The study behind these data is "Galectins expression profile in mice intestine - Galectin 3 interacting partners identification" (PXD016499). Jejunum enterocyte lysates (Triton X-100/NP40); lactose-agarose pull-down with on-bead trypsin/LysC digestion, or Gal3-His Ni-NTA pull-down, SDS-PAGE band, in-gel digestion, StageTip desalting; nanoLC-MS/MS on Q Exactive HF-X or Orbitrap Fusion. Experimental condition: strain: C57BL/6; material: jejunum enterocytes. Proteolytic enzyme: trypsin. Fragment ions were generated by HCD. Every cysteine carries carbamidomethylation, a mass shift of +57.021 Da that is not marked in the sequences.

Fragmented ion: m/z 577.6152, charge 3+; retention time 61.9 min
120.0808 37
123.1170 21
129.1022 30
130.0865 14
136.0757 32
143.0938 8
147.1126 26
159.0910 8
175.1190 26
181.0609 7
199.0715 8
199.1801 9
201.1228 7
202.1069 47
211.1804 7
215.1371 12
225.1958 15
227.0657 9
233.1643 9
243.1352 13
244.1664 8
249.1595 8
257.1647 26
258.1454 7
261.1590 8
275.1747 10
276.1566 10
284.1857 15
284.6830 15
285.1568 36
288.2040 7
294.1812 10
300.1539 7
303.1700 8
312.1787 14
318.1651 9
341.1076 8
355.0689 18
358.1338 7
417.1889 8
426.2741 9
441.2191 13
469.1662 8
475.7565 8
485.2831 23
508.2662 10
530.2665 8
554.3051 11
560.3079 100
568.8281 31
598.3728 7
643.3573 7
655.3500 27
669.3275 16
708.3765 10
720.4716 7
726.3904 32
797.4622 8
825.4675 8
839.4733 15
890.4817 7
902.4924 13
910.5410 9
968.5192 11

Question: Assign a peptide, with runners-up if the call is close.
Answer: EDNQYLELATLEHR
Assignment confidence: confident, 99%

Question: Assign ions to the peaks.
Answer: 136.0757 [Imm-Y], 726.3904 [y6], 655.3500 [y5], 175.1190 [y1], 839.4733 [y7], 312.1787 [y2], 441.2191 [y3], 554.3051 [y4], 968.5192 [y8], 708.3765 [y6-H2O], 227.0657 [b2-H2O], 475.7565 [y8-H2O 2+], 341.1076 [b3-H2O], 469.1662 [b4-H2O], 358.1338 [int. DNQ]